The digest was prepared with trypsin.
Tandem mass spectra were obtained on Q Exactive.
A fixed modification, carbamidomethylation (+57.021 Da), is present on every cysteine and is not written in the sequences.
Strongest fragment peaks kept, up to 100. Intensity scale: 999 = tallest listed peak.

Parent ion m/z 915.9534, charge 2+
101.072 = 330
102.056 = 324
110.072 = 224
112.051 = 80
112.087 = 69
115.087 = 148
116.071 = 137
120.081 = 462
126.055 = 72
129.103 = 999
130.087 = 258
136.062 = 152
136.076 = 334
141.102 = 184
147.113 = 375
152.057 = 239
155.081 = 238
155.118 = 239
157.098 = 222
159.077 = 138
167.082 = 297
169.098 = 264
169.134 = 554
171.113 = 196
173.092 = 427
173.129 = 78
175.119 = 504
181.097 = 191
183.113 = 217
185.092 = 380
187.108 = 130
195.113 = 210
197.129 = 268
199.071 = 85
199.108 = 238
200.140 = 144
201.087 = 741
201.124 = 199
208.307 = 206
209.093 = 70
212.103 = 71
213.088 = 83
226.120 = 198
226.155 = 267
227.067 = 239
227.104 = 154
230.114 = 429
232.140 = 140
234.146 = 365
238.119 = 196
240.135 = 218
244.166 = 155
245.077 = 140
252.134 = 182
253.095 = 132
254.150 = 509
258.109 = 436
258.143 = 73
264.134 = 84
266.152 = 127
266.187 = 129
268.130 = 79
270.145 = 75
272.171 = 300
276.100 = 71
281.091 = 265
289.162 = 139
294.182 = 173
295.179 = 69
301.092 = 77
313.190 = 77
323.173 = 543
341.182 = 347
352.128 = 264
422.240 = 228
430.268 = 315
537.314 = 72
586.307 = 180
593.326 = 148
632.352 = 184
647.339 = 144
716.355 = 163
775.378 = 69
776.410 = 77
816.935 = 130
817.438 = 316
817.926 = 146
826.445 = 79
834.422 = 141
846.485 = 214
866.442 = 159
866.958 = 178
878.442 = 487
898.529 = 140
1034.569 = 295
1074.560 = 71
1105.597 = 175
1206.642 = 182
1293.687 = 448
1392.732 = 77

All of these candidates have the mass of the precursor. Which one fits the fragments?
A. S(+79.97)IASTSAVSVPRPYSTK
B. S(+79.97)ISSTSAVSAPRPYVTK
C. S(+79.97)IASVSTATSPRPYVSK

Option C. Looking at matched b and y ions, we get 5 for A, 2 for B and 12 for C.

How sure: high, 95%
Also possible: SIAS(+79.97)VSTATSPRPYVSK (very low, 5%)
What each peak is, taking the likeliest candidate: 147.113 y1; 234.146 y2; 593.326 y5; 846.485 y7; 1034.569 y9; 1105.597 y10; 1206.642 y11; 1293.687 y12; 647.339 y12^2+; 1392.732 y13; 281.091 b2; 352.128 b3; 129.103 y1-H2O; 130.087 y1-NH3; 183.113 b2-H3PO4; 254.150 b3-H3PO4; 341.182 b4-H3PO4; 253.095 a2; 866.958 precursor-H3PO4^2+; 240.135 internal ASV-H2O; 258.143 internal ASV; 112.087 immonium R-NH3; 136.076 immonium Y